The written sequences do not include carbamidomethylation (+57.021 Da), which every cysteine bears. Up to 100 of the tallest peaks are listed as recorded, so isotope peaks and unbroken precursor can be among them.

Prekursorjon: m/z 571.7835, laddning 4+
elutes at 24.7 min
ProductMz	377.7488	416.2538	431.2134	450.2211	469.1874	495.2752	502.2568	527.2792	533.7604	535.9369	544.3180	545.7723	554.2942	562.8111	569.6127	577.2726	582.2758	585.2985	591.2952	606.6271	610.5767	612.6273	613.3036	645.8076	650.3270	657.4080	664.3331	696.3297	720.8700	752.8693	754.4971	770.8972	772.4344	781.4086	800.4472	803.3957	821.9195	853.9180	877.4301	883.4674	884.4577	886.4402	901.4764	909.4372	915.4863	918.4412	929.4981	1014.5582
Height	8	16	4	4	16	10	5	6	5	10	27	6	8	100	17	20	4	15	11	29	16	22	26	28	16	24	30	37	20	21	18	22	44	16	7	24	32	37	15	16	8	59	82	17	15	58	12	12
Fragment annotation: 431.21 = int(STIE), 502.26 = y13^3+, 533.76 = y9^2+, 535.94 = y14^3+, 569.61 = y15^3+, 577.27 = y10^2+, 612.63 = y16^3+, 645.81 = y11^2+, 650.33 = y17^3+, 664.33 = y12-64^2+, 696.33 = y12^2+, 720.87 = y13-64^2+, 752.87 = y13^2+, 803.40 = y14^2+, 821.92 = y15-64^2+, 853.92 = y15^2+, 886.44 = y16-64^2+, 909.44 = y16-18^2+, 915.49 = y8-64, 918.44 = y16^2+
Rank 1: FSTIETTLTHSSPM(ox)SYGRPR
Confidence: probable
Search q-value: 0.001
Protein: 12S seed storage protein CRB (CRB, P15456)
Location: 435-454
Organism: Arabidopsis thaliana
Precursor neutral mass: 2283.105 Da

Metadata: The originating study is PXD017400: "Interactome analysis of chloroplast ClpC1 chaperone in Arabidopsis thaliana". Species sampled: Arabidopsis thaliana. Recorded for this sample: material: rosette leaf, StrepTactin affinity eluate. Protein digestion was performed with trypsin. Acquisition instrument: Q Exactive.